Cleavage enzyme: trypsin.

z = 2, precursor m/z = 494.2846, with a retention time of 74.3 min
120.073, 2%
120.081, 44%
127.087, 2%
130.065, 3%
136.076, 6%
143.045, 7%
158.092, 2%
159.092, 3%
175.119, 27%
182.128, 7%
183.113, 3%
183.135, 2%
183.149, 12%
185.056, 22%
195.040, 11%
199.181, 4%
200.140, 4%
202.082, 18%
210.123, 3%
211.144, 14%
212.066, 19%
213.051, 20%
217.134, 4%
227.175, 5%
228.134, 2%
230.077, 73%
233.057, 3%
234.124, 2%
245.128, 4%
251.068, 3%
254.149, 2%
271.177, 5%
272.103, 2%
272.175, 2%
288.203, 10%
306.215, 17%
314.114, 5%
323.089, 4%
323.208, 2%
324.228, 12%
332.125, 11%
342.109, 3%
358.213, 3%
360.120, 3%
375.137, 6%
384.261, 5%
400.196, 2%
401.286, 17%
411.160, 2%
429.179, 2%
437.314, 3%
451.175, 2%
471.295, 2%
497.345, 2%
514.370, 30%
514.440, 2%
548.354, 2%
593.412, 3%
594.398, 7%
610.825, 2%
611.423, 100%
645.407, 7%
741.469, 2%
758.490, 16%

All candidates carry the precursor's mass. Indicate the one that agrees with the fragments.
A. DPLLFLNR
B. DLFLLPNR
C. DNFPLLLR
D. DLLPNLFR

Candidate C. Per candidate, the matched b and y ions number 1 for A, 1 for B, 8 for C and 1 for D.

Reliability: very strong
Ions assigned: 120.081 -> immonium F, 158.092 -> y(1)-NH3, 175.119 -> y(1), 183.149 -> int(PL-CO), 199.181 -> int(LL-CO), 202.082 -> a(2), 211.144 -> int(PL), 212.066 -> b(2)-H2O, 213.051 -> b(2)-NH3, 217.134 -> int(FP-CO), 227.175 -> int(LL), 230.077 -> b(2), 245.128 -> int(FP), 271.177 -> y(2)-NH3, 288.203 -> y(2), 306.215 -> y(5)++, 324.228 -> int(PLL), 358.213 -> int(FPL), 360.120 -> b(3)-NH3, 384.261 -> y(3)-NH3, 401.286 -> y(3), 437.314 -> int(PLLL), 471.295 -> int(FPLL), 497.345 -> y(4)-NH3, 514.370 -> y(4), 594.398 -> y(5)-NH3, 611.423 -> y(5), 741.469 -> y(6)-NH3, 758.490 -> y(6)